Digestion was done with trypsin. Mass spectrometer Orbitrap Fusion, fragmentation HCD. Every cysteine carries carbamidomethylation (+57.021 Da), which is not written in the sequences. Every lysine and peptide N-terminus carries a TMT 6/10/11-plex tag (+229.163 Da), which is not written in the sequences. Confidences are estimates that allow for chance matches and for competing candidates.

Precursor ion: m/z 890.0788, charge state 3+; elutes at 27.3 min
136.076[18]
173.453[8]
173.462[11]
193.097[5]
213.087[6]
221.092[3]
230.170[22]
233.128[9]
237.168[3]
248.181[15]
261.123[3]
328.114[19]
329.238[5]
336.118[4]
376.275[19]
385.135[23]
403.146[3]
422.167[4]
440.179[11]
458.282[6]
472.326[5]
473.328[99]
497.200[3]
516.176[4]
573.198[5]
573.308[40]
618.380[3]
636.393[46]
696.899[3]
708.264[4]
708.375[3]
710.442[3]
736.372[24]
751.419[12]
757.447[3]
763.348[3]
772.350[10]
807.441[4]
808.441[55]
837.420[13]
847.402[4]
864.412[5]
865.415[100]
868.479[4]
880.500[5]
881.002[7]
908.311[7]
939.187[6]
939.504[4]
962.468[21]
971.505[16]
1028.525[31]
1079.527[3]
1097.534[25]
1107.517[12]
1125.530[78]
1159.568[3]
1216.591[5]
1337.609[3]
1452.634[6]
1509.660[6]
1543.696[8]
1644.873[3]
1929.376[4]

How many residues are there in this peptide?
The peptide has 19 residues.

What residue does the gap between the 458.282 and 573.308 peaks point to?
Peak-to-peak difference 115.026; matches aspartate (D), residue mass 115.027.

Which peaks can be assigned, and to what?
{"376.275": "y1", "473.328": "y2", "237.168": "y2 2+", "636.393": "y3", "751.419": "y4", "808.441": "y5", "971.505": "y6", "1028.525": "y7", "1159.568": "y8", "1216.591": "y9", "1543.696": "y12", "772.350": "y12 2+", "329.238": "b1", "458.282": "b2", "573.308": "b3", "736.372": "b4", "865.415": "b5", "962.468": "b6", "1125.530": "b7", "1337.609": "b9", "1452.634": "b10", "1509.660": "b11", "618.380": "y3-H2O", "763.348": "y12-H2O 2+", "847.402": "b5-H2O", "1107.517": "b7-H2O", "708.375": "a4", "837.420": "a5", "1097.534": "a7", "193.097": "internal-GY-CO", "213.087": "internal-PD", "221.092": "internal-GY", "233.128": "internal-PY-CO", "261.123": "internal-PY", "328.114": "internal-PDD", "336.118": "internal-YGD", "385.135": "internal-PDDG", "516.176": "internal-PDDGM", "573.198": "internal-PDDGMG", "136.076": "immonium Y", "230.170": "whole tag"}

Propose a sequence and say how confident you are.
* VEDYEPYPDDGMGYGDYPK [confident]

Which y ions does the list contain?
y1, y2, y3, y4, y5, y6, y7, y8, y9 and y12.